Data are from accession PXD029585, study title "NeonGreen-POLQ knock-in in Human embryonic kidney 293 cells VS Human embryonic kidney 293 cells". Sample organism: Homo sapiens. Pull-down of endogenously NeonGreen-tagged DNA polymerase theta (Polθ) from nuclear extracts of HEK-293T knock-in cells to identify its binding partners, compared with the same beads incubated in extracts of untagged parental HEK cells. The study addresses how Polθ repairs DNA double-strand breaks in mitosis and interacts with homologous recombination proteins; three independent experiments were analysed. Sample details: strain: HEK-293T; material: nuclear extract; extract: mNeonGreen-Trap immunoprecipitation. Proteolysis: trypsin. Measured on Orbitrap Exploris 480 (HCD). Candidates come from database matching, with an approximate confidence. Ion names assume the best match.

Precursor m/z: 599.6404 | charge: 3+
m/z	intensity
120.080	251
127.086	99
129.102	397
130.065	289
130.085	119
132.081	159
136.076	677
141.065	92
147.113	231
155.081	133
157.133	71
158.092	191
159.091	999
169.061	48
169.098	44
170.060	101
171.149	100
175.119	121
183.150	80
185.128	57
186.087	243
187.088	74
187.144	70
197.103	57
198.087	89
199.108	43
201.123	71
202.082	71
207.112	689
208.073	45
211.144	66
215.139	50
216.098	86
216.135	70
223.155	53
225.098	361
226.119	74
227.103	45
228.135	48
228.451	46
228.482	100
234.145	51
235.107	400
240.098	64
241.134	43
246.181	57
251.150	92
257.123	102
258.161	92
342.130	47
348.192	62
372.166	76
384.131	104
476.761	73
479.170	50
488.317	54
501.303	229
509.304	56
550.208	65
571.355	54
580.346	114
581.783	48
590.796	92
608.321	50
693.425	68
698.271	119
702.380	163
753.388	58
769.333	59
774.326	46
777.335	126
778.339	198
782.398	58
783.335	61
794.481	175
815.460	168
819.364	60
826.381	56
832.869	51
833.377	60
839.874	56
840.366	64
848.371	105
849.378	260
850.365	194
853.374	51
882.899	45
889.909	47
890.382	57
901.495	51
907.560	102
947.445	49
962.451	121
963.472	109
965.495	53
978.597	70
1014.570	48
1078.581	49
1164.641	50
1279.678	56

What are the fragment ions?
147.113 y1 +K | 509.304 y4 +FSK | 580.346 y5 +A | 693.425 y6 +L | 794.481 y7 +T | 907.560 y8 +I | 978.597 y9 +A | 1164.641 y11 +DA | 1279.678 y12 +D | 753.388 y14^2 +PE | 235.107 b2 +YA | 129.102 y1-H2O | 130.085 y1-NH3 | 207.112 a2 | 226.119 internal AGP | 342.130 internal PED | 120.080 immonium F | 136.076 immonium Y

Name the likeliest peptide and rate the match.
YAGPEDDAAITLAFSKK [99%]

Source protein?
DNA topoisomerase 2-beta (TOP2B, Q02880), residues 661 to 677.